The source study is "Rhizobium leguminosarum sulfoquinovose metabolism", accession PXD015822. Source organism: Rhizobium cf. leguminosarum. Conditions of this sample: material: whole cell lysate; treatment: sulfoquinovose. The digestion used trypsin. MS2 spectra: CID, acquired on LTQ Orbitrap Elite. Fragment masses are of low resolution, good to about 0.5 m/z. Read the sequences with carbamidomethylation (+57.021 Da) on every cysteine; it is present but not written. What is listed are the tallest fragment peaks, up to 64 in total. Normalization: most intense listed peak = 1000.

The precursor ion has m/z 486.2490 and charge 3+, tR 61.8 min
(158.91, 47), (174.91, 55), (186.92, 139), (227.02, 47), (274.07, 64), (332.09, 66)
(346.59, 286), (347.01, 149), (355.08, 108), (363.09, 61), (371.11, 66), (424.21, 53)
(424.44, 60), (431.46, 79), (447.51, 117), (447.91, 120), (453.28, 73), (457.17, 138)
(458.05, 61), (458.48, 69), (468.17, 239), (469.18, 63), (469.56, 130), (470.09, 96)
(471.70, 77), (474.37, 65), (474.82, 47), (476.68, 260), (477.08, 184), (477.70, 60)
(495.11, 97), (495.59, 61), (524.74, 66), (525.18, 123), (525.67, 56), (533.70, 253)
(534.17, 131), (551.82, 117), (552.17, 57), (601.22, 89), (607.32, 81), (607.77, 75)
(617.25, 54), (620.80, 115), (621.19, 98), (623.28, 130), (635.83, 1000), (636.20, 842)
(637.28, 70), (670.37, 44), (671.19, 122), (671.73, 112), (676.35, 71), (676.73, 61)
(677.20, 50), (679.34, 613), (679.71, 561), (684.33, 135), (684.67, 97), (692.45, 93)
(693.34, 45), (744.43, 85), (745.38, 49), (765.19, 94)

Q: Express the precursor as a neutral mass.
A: The calculation (m/z − 1.00728) × 3 returns 1455.725 Da.

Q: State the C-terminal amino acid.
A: Arginine (R)

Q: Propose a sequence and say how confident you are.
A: {"VSGFQMDPLGIHR": "99%"}

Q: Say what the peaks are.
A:
b2 186.92
y6^2 346.59
y8^2 470.09
y9^2 533.70
y10^2 607.32
y11^2 635.83
y12^2 679.34
y6 692.45
y6+i 693.34
b7 765.19

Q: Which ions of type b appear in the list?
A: b2 and b7.

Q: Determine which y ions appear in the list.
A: y6, y8, y9, y10, y11 and y12.

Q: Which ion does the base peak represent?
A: The ion y11^2 gives the peak at m/z 635.83; it corresponds to the last 11 residues (GFQMDPLGIHR), charge 2+.

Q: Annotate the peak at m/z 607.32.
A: The peak at m/z 607.32 is the ion y10^2, which here means the last 10 residues (FQMDPLGIHR), charge 2+.